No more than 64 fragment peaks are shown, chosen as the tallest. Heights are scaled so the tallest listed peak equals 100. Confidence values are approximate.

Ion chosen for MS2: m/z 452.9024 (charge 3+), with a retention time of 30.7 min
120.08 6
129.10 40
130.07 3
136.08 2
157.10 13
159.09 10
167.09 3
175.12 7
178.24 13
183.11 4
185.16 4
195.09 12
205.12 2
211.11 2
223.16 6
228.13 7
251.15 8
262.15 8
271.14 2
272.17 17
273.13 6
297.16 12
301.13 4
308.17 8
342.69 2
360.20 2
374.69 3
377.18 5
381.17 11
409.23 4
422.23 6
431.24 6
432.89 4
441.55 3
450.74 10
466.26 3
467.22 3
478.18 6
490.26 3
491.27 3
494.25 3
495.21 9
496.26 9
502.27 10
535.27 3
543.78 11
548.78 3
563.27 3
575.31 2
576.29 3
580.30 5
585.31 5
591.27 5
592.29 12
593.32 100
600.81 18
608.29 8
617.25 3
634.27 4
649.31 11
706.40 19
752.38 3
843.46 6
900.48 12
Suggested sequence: (+43.01)-LNWGHIPSHPR
Confidence in the match: 90%
Modifications: carbamylation on the N-terminus
Molecular formula: C61H89N21O15
Calculated monoisotopic mass: 1355.6847 Da
Matched intensity: 72%
Bonds covered: 10 of 10
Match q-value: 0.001
Protein: Basement membrane-specific heparan sulfate proteoglycan core protein (HSPG2, P98160)
Residues: 442-452
Taxon: Homo sapiens
Observed mass: 1355.685 Da
Order not fixed by the main ion series: none
Interpreted peaks:
120.08 6 none
129.10 40 a1
130.07 3 none
136.08 2 none
157.10 13 b1
159.09 10 immonium W
167.09 3 int(GH-CO)
175.12 7 y1
178.24 13 none
183.11 4 none
185.16 4 none
195.09 12 int(GH)
205.12 2 y3^2
211.11 2 none
223.16 6 int(HI-CO)
228.13 7 none
251.15 8 int(HI)
262.15 8 none
271.14 2 b2
272.17 17 y2
273.13 6 int(NW-CO)
297.16 12 y5^2
301.13 4 int(NW)
308.17 8 int(GHI)
342.69 2 none
360.20 2 none
374.69 3 none
377.18 5 none
381.17 11 int(WGH)
409.23 4 y3
422.23 6 y7^2
431.24 6 none
432.89 4 none
441.55 3 none
450.74 10 y8^2
466.26 3 none
467.22 3 none
478.18 6 none
490.26 3 none
491.27 3 none
494.25 3 int(WGHI)
495.21 9 int(NWGH)
496.26 9 y4
502.27 10 none
535.27 3 y9-NH3^2
543.78 11 y9^2
548.78 3 none
563.27 3 none
575.31 2 y5-H2O
576.29 3 y5-NH3
580.30 5 none
585.31 5 none
591.27 5 none
592.29 12 y10-NH3^2
593.32 100 y5
600.81 18 y10^2
608.29 8 none
617.25 3 none
634.27 4 b5-NH3
649.31 11 none
706.40 19 y6
752.38 3 none
843.46 6 y7
900.48 12 y8

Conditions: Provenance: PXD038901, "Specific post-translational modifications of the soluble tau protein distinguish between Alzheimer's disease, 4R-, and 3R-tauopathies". Sample species: Homo sapiens. Sarkosyl fractionation of cortex; soluble tau immunoprecipitated (HJ8.7), insoluble pellet urea-solubilised; trypsin digestion; nanoLC C18, Orbitrap Fusion Lumos, DDA HCD for PTMs and SureQuant PRM with AQUA peptides for isoforms. Sample details: material: post mortem brain cortex. The proteins underwent trypsin digestion. Tandem mass spectra were obtained on Orbitrap Fusion Lumos by means of HCD fragmentation.